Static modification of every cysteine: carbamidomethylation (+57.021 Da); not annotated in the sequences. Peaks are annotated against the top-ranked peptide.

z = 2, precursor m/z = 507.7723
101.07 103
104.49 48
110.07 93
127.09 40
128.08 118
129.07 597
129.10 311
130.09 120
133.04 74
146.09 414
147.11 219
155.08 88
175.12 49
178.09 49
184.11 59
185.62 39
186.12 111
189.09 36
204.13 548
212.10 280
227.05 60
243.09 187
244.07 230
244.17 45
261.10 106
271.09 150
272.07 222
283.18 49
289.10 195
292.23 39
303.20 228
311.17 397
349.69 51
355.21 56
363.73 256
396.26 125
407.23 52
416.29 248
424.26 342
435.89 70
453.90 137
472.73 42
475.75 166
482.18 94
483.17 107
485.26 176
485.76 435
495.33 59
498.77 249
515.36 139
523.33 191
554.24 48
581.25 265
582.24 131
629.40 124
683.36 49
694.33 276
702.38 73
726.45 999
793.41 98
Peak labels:
  147.11 y1
  204.13 y2
  303.20 y3
  416.29 y4
  515.36 y5
  629.40 y6
  726.45 y7
  363.73 y7++
  289.10 b2
  129.10 y1-H2O
  130.09 y1-NH3
  186.12 y2-H2O
  271.09 b2-H2O
  272.07 b2-NH3
  482.18 b4-H2O
  483.17 b4-NH3
  581.25 b5-H2O
  582.24 b5-NH3
  694.33 b6-H2O
  793.41 b7-H2O
  101.07 a1
  261.10 a2
  498.77 precursor-H2O++
  184.11 internal-PN-CO
  212.10 internal-PN
  311.17 internal-PNV
  424.26 internal-PNVL
  523.33 internal-PNVLV
  133.04 imm. C(cam)
Match: QCPNVLVGK (0.99)
PTMs: only the fixed ones
Formula: C43H75N13O13S
Theoretical neutral mass: 1013.5328 Da
Bonds covered: 7 of 8
Organism: Saccharomyces cerevisiae
Measured neutral mass: 1013.530 Da
Residues whose order the peaks leave open: Q1-C2

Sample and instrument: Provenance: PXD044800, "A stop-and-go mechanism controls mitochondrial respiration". The material is from Saccharomyces cerevisiae. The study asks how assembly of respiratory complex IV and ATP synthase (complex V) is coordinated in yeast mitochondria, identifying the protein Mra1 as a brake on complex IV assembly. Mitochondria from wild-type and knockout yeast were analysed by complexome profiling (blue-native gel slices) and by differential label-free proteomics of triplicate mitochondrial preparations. The sample: material: mitochondria. The digestion used trypsin. Acquisition instrument: Orbitrap Exploris 480.